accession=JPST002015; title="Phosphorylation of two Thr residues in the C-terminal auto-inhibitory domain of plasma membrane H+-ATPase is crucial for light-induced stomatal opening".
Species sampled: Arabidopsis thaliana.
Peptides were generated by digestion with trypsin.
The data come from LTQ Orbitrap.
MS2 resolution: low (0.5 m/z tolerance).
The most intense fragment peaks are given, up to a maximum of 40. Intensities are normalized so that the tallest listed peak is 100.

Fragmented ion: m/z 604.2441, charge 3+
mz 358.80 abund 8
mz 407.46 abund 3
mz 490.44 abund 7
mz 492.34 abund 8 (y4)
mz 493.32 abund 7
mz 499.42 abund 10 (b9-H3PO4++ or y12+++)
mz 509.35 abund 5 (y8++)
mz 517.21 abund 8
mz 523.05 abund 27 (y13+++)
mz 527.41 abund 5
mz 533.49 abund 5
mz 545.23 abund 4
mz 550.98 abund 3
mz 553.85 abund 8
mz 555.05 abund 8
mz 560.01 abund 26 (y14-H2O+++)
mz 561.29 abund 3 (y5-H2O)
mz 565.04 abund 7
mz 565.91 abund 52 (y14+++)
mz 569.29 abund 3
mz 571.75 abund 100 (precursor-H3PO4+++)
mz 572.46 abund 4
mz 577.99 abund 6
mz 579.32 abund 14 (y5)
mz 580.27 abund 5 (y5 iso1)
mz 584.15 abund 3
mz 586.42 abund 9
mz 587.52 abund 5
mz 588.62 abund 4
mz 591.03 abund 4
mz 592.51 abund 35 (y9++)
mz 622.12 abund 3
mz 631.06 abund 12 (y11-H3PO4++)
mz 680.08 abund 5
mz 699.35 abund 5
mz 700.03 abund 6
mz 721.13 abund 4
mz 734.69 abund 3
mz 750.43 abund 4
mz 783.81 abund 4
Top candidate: DEAHSSS[Phospho]WDHSAFVR, probability 0.40 or DEAHSS[Phospho]SWDHSAFVR, probability 0.30 or DEAHS[Phospho]SSWDHSAFVR, probability 0.25
Observed mass: 1809.710 Da